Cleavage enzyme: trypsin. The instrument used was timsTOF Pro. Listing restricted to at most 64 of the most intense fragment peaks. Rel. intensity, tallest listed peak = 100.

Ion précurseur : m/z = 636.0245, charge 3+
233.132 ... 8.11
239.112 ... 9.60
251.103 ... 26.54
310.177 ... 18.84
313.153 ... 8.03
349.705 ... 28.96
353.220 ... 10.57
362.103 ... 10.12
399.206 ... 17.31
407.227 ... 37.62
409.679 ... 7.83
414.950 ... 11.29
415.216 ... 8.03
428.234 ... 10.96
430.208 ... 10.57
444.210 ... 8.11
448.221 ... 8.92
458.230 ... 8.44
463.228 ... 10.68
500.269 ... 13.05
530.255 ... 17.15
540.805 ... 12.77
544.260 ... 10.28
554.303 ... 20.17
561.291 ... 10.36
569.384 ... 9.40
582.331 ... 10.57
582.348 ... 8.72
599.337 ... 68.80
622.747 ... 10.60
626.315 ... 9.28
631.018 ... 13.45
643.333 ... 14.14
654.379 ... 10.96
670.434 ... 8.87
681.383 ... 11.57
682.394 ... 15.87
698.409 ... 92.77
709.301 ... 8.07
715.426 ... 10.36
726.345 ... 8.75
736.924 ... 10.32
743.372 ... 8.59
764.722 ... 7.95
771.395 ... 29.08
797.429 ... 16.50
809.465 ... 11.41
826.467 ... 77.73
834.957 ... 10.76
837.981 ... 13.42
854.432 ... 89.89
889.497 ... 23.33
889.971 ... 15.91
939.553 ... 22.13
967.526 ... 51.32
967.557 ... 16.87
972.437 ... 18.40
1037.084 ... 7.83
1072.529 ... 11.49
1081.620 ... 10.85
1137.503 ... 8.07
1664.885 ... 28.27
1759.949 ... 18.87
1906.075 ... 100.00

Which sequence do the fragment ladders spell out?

Precursor at m/z 636.0245 and 3+, hence neutral mass 1905.052 Da.

Reading the y ions from the C-terminus, with water plus a proton (19.018) as the start:
y2 310.177: +291.159 = a mass that would fit K + Y
y3 407.227: +97.050 = P
y4 554.303: +147.076 = F
y5 682.394: +128.091 = K
y6 797.429: +115.035 = D
y7 854.432: +57.003 = G
y8 967.526: +113.094 = L/I
y ion 1664.885: +697.359 = a gap (residues unknown)
Last y ion to MH+: 241.17 = a mass that would fit K + L/I

From a start of one proton (1.007), the b ions read from the N-terminal end:
b ion 500.269: +499.262 = a gap (residues unknown)
b ion 599.337: +99.068 = V
b ion 698.409: +99.072 = V
b ion 826.467: +128.058 = Q
b ion 939.553: +113.086 = L/I
b ion 1759.949: +820.396 = a gap (residues unknown)
What remains between the final b ion and the whole peptide (MH+, less water)? 128.10 = K

Joining the ladders at b 500.269 and y 1664.885: 258.09 = possibly E + E
Joining the ladders at b 1759.949 and y 310.177: 163.06 = Y

The steps fix <241.17><258.09>VVQLLGDKFPYK, where a mass stands for residues that they leave open. Each L may be isoleucine.

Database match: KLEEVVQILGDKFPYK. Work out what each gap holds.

KL accounts for the 241.17 gap (calc. 241.179).
EE accounts for the 258.09 gap (calc. 258.085).
Whole peptide: calculated 1905.061 Da, measured 1905.052.

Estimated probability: 0.99
Fragment matches: {"310.177": "y2", "349.705": "b6 2+", "353.220": "b3-H2O", "399.206": "y6 2+", "407.227": "y3", "448.221": "internal GDKF", "500.269": "b4", "540.805": "y9 2+", "554.303": "y4", "599.337": "b5", "654.379": "y11 2+", "681.383": "b6-NH3", "682.394": "y5", "698.409": "b6", "797.429": "y6", "826.467": "b7", "854.432": "y7", "889.497": "y15 2+", "939.553": "b8", "967.526": "y8", "1664.885": "y14", "1759.949": "b15", "1906.075": "parent"}